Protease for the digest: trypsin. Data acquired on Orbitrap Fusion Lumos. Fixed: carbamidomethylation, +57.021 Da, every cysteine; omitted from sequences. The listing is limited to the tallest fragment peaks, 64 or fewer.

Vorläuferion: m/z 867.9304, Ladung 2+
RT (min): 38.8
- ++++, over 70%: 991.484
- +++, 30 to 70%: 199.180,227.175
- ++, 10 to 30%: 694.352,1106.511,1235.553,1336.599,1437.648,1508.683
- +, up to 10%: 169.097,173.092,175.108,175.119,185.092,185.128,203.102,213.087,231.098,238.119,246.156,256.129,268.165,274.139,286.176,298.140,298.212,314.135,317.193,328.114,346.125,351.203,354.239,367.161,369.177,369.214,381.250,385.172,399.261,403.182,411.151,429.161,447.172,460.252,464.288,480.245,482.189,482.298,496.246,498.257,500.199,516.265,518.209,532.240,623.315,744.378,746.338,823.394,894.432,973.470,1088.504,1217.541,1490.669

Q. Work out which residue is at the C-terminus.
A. Arginine, i.e. R.

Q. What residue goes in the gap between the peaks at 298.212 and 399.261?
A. The difference is 101.049, which corresponds to threonine (T), residue mass 101.048.

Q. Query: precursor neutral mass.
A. Taking the proton mass 1.00728 off the m/z and then multiplying by 2 gives 1733.846 Da.

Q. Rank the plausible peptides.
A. IIATTEDPAEAYE(+14.02)AAR (90%)

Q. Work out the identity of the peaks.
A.
175.119 y1
246.156 y2
317.193 y3
460.252 y4
623.315 y5
694.352 y6
823.394 y7
894.432 y8
991.484 y9
496.246 y9²⁺
1106.511 y10
1235.553 y11
1336.599 y12
1437.648 y13
1508.683 y14
227.175 b2
298.212 b3
399.261 b4
744.378 b7
973.470 y9-H2O
1088.504 y10-H2O
1217.541 y11-H2O
1490.669 y14-H2O
746.338 y14-NH3²⁺
381.250 b4-H2O
482.298 b5-H2O
199.180 a2
169.097 int. PA
173.092 int. AT
175.108 int. TT-CO
185.092 int. DP-CO
185.128 int. IA
203.102 int. TT
213.087 int. DP
231.098 int. TE
256.129 int. ATT-H2O
268.165 int. IAT-H2O
274.139 int. ATT
286.176 int. IAT
298.140 int. PAE
328.114 int. TED-H2O
346.125 int. TED
369.177 int. PAEA
403.182 int. ATTE
447.172 int. TTED
532.240 int. PAEAY

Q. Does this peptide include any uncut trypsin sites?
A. None present.

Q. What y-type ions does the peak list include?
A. y1, y2, y3, y4, y5, y6, y7, y8, y9, y10, y11, y12, y13 and y14.

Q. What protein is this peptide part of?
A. Small ribosomal subunit protein uS14 (rpsN, A0A0H5B884), residues 30 to 45.